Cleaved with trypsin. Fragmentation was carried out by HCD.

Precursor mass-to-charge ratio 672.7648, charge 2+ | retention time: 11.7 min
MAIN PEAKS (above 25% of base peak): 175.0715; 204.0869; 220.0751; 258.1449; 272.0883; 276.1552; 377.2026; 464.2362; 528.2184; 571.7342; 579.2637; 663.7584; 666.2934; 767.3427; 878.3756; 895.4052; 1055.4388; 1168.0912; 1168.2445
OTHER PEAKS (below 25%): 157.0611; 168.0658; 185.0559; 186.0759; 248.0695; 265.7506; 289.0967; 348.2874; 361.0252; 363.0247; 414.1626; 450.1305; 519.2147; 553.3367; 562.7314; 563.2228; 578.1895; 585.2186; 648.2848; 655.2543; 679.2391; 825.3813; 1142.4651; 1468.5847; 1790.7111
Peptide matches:
- DSSC[Carbamidomethyl]QTSDSTEK (99%)
Modifications: carbamidomethylation on C4
Calculated monoisotopic mass: 1343.5147 Da
Share of listed intensity explained: 72%
Bonds covered: 9 of 11
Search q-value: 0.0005
Order not shown by the fragments: D1-S2, E11-K12
Peak assignments: y7 767.34 | y6 666.29 | y4 464.24 | y8 895.41 | a2 175.07 | y9 1055.44 | b3-18 272.09 | internal-SC[Carbamidomethyl]-28 220.08 | y9^2+ 528.22 | y8-17 878.38 | y10^2+ 571.73 | parent-18^2+ 663.76 | y2 276.16 | y5 579.26 | y3 377.20 | y2-18 258.14 | internal-C[Carbamidomethyl]Q 289.10 | b2-18 185.06 | b6 679.24 | b5 578.19 | y9-18^2+ 519.21 | b4 450.13 | y10-18^2+ 562.73 | y10 1142.47 | y6-18 648.28 | y10-17^2+ 563.22 | internal-SC[Carbamidomethyl] 248.07